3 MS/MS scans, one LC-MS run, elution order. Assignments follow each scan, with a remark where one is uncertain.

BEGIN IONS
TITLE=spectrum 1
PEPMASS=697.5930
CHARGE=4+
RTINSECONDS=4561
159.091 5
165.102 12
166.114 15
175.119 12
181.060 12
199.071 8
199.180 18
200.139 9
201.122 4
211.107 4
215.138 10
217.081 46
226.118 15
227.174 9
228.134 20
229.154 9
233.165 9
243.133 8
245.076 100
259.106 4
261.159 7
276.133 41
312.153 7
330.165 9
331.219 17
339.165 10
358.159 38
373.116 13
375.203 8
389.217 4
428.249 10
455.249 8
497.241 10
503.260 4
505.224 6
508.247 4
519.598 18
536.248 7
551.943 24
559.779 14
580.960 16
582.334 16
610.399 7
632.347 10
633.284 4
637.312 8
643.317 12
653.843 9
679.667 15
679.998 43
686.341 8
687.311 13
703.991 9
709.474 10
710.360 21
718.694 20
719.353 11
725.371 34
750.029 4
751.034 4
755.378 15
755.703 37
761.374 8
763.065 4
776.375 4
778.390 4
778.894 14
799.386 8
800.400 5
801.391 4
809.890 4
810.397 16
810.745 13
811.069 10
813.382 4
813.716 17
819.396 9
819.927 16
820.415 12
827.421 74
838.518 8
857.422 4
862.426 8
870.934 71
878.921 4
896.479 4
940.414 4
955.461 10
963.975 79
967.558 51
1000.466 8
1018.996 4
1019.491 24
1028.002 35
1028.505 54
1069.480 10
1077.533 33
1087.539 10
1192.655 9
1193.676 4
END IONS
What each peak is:
ion	m/z
y1 +R	175.119
y2 +R	331.219
y2++	166.114
y7	778.390
y13++	710.360
y14++ +H	778.894
y14+++	519.598
y15++ +P	827.421
y15+++	551.943
y16++ +S	870.934
y16+++	580.960
y17++ +W	963.975
y18++ +Q	1028.002
y19++ +V	1077.533
y19+++	718.694
y20+++ +Q	761.374
y21+++ +F	810.397
b2 +DE	245.076
b3 +I	358.159
b4 +F	505.224
b5 +Q	633.284
y16-NH3++	862.426
y17-NH3++	955.461
y18-H2O++	1018.996
y18-NH3++	1019.491
a2	217.081
a3	330.165
internal IL-CO	199.180
internal QV-CO	200.139
internal TI	215.138
internal IL	227.174
internal QV	228.134
internal IF-CO	233.165
internal EI	243.133
internal IF	261.159
internal FQ	276.133
internal FQV	375.203
internal IFQ	389.217
internal FQVQ	503.260
immonium W	159.091
y18++ isotope	1028.505
Putative IDs:
1) DEIFQVQWSPHNETILASSGTDRR as its M+1 isotope [strong, 90%]
Explained intensity: 59%
Cleavages seen: 13 of 23
Protein's organism: Homo sapiens
Measured neutral mass: 2786.343 Da (M+1 peak)
Residues the ladder does not order: D1-E2, N12-A17, S18-D22

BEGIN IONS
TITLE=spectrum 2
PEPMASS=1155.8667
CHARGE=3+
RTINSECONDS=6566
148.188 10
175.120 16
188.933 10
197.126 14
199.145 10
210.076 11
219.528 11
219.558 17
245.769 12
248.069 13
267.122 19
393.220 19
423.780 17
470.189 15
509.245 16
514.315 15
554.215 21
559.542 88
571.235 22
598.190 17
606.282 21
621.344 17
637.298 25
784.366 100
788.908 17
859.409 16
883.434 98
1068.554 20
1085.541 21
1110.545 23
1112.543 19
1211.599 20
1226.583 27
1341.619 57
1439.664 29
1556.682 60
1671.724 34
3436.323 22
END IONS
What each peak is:
ion	m/z
y1 +R	175.120
y5	637.298
y6 +F	784.366
y7 +V	883.434
y10 +DDI	1226.583
y13 +TND	1556.682
y14 +D	1671.724
y25-H2O++	1439.664
internal PENE	470.189
internal PENET	571.235
Putative IDs:
1) EVPENETPVDTNLIELDTNDDDIVFEDFAR as its M+1 isotope [very weak, 35%]
2) EVPENETPVDTN(+0.98)LIELDTNDDDIVFEDFAR [very weak, 25%]
3) EVPEN(+0.98)ETPVDTNLIELDTNDDDIVFEDFAR [very weak, 25%]
Protein's organism: Homo sapiens
Measured neutral mass: 3464.578 Da (M+1 peak)

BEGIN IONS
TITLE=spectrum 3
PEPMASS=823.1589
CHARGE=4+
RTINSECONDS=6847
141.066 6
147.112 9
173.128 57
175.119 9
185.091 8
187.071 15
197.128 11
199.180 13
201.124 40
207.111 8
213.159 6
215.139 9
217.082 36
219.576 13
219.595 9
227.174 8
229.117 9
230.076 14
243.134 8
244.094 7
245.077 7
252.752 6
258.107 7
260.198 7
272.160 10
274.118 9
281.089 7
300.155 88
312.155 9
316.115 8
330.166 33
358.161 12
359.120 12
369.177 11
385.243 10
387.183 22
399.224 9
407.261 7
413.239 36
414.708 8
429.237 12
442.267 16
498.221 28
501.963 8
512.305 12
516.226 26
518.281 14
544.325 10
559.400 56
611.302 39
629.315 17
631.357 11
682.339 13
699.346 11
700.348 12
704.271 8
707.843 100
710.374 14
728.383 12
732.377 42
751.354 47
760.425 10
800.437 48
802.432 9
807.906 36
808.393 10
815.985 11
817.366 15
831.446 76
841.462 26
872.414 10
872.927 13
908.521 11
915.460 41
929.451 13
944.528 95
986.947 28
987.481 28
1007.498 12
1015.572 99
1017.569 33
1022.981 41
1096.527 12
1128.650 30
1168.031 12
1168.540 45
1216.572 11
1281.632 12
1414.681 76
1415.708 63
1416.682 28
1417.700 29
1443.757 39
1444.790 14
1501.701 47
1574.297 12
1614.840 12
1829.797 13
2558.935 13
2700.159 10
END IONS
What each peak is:
ion	m/z
y1 +K	147.112
y2 +L	260.198
y3 +F	407.261
y4 +H	544.325
y7 +GAQ	800.437
y8 +D	915.460
y12	1414.681
y12++	707.843
y13 +S	1501.701
y13++	751.354
y14++ +L	807.906
y15++ +E	872.414
y16++ +N	929.451
y17++ +D	986.947
y21++	1168.031
b2 +AD	187.071
b3 +I	300.155
b4 +I	413.239
b5 +V	512.305
b7 +SE	728.383
b8 +L	841.462
b7-H2O	710.374
a3	272.160
a4	385.243
internal DGA	244.094
internal SEL-H2O	312.155
internal SEL	330.166
internal DNE	359.120
y21++ isotope	1168.540
Putative IDs:
1) ADIIVSELLGSFADNELSPEC(+57.02)LDGAQHFLK as its M+1 isotope [strong, 90%]
Explained intensity: 36%
Cleavages seen: 19 of 29
Protein's organism: Homo sapiens
Measured neutral mass: 3288.606 Da (M+1 peak)
Residues the ladder does not order: A1-D2, S6-E7, G10-A13, P19-L22, G24-Q26

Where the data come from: Sampled organism(s): Homo sapiens. Digestion enzyme: trypsin. Precursors were fragmented using HCD.